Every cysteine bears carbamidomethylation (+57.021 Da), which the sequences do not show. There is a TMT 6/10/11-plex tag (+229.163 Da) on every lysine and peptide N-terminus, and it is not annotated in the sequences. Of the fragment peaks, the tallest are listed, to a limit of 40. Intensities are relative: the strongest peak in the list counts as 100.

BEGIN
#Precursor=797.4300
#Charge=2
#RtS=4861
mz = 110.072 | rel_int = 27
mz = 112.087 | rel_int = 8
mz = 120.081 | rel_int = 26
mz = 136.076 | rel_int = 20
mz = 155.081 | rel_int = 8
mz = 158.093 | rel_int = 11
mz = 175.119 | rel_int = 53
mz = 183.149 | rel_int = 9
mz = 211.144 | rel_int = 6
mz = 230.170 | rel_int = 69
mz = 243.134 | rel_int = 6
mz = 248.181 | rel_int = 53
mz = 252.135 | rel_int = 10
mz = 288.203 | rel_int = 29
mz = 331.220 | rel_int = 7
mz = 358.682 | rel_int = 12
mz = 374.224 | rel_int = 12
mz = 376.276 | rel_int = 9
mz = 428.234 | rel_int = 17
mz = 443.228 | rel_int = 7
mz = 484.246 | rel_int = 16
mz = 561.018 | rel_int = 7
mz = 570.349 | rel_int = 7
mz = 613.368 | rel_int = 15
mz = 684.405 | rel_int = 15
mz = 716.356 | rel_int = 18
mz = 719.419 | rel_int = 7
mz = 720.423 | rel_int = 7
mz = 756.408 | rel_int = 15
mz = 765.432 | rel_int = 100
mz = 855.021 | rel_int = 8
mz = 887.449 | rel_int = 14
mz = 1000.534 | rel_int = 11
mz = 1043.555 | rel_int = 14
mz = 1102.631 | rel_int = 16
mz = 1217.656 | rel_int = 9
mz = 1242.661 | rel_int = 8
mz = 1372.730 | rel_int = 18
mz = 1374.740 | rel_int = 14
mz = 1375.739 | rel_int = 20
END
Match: M[Oxidation]DLTNMIIELR
ID confidence: 90%
Other candidates: nothing close
PTMs: oxidation on M1 | Molecular formula: C65[13C]4H121N16[15N]O21S2 | Precursor error: -0.9 ppm | Explained intensity: 49% | Bonds covered: 4 of 10 | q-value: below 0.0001 | Protein match: Band 7 protein (SEA0027, Q54704) | Position in protein: 73-83 | Species: Synechococcus elongatus | Observed mass: 1592.845 Da
Marked peaks: 112.087 immonium R-NH3, 158.093 y1-NH3, 175.119 y1, 230.170 cleaved tag, 288.203 y2, 428.234 b2-CH4SO, 756.408 b5-CH4SO, 765.432 precursor-CH4SO²⁺, 887.449 b6-CH4SO, 1000.534 b7-CH4SO, 1102.631 y9, 1217.656 y10, 1242.661 b9-CH4SO

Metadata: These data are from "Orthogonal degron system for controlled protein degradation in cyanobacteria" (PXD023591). Organism: Synechococcus elongatus PCC 7942 = FACHB-805. The study installs and optimizes an orthogonal degron system for inducible, controlled protein degradation in the cyanobacterium Synechococcus elongatus PCC 7942. Proteome-wide effects were assessed by TMT-labelled quantitative proteomics comparing uninduced cultures with cultures induced for 2 h and 4 h, three replicates each, all multiplexed in one run. Sample details: strain: PCC 7942; method: TMT labelling, nanoLC-MS/MS Q Exactive HF-X, HCD DDA; mixed conditions: uninduced, 2 h induced, 4 h induced degron system (3 replicates each). The enzyme used for digestion was trypsin.